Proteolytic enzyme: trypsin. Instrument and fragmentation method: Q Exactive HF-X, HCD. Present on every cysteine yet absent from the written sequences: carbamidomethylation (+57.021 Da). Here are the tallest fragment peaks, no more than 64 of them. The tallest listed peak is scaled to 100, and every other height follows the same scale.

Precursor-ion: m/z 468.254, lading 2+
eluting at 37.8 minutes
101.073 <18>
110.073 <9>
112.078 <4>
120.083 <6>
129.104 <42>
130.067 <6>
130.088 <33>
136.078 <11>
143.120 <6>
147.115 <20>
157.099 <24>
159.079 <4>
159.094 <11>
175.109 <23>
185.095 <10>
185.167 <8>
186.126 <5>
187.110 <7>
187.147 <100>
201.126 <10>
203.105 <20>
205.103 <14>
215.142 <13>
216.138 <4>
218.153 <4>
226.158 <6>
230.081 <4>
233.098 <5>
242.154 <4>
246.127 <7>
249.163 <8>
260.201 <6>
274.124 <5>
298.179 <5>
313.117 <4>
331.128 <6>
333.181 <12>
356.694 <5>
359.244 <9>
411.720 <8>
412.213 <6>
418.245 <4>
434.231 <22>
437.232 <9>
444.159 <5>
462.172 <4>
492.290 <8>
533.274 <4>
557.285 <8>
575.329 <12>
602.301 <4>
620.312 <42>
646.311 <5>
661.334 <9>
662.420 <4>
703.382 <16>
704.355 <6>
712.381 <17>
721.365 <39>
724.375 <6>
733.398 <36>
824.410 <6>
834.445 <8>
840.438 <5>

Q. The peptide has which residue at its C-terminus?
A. K = lysine.

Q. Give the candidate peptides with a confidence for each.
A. TTIWTGEK (confidence 90%)

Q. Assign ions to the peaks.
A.
147.12  y1
333.18  y3
434.23  y4
620.31  y5
733.40  y6
834.45  y7
203.11  b2
129.10  y1-H2O
130.09  y1-NH3
602.30  y5-H2O
185.10  b2-H2O
298.18  b3-H2O
175.11  a2
159.09  immonium W

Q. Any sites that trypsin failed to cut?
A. None were missed.

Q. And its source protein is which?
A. Cupin type-2 domain-containing protein (BN424_mp0067, A0A1Z5AYQ9, Carnobacterium maltaromaticum), residues 29 to 36.

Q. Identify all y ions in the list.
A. y1, y3, y4, y5, y6 and y7.